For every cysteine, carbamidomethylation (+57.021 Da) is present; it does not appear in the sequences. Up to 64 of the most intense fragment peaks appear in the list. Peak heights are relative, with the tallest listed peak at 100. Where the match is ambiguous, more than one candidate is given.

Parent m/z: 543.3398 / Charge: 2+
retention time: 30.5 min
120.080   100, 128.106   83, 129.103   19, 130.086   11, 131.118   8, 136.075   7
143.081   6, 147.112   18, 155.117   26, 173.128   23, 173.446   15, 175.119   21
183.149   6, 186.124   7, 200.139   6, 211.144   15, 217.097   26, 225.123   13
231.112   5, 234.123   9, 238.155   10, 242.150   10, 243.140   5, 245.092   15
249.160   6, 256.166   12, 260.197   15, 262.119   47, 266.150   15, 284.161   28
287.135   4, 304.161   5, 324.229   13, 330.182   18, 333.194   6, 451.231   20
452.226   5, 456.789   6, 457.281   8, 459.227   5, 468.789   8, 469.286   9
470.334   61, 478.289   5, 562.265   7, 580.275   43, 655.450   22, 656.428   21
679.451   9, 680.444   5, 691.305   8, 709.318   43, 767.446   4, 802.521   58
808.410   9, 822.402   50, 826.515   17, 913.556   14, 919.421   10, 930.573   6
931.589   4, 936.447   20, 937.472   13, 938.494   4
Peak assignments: 120.08: immonium F; 128.11: a1; 470.33: y4; 802.52: y7; 284.16: b2; 655.45: y6; 129.10: y1-18; 147.11: y1; 266.15: b2-18; 260.20: y2; 913.56: y8-17; 324.23: internal-PII; 256.17: a2; 130.09: y1-17; 457.28: y8-17(2+); 333.19: internal-FGK; 930.57: y8
Sequences that fit:
- [Acetyl]-IQFGKPIIK [good]
PTMs: acetylation on the N-terminus | Chemical formula: C53H88N12O12 | Calculated monoisotopic mass: 1084.6645 Da | Error: +0.5 ppm | Organism: Fusobacterium nucleatum

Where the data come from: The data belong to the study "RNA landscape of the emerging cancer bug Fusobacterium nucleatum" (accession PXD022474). Organism(s): Fusobacterium nucleatum subsp. nucleatum ATCC 23726. The sample: strain: ATCC 23726. The protease used was trypsin. Which instrument and fragmentation? Orbitrap Fusion and HCD.